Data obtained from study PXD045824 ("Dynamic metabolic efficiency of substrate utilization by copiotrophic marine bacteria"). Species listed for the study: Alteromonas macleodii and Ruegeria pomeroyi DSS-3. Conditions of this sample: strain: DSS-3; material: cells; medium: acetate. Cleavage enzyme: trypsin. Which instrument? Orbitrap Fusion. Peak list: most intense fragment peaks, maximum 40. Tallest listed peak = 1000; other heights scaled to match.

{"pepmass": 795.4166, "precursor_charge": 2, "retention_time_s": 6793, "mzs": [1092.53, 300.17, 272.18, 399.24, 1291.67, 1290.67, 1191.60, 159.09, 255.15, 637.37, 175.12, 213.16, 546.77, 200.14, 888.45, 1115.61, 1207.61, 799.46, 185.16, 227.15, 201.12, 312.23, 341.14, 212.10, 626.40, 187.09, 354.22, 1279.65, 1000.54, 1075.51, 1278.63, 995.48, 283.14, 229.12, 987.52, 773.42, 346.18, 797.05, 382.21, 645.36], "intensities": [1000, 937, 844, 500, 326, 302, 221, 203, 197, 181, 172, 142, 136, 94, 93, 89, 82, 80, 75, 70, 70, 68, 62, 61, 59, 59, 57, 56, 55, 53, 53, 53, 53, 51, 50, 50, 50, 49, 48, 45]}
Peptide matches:
1. WIVVPNEDFITTR | 99%
PTMs: none; Molecular formula: C74H112N18O21; Share of listed intensity explained: 78%; Cleavages seen: 6 of 12; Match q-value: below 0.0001; Protein match: Mechanosensitive ion channel family protein (SPO3437, Q5LMX5); Residues whose order the peaks leave open: W1-I2, N6-D8, F9-T12
What each peak is: 175.12: y1 +R | 637.37: y5 | 995.48: y8 +NED | 1092.53: y9 +P | 546.77: y9²⁺ | 1191.60: y10 +V | 1290.67: y11 +V | 300.17: b2 +WI | 399.24: b3 +V | 1075.51: y9-NH3 | 272.18: a2 | 185.16: int IV-CO | 212.10: int PN | 213.16: int IV | 312.23: int IVV | 341.14: int PNE | 159.09: imm. W | 1291.67: y11 M+1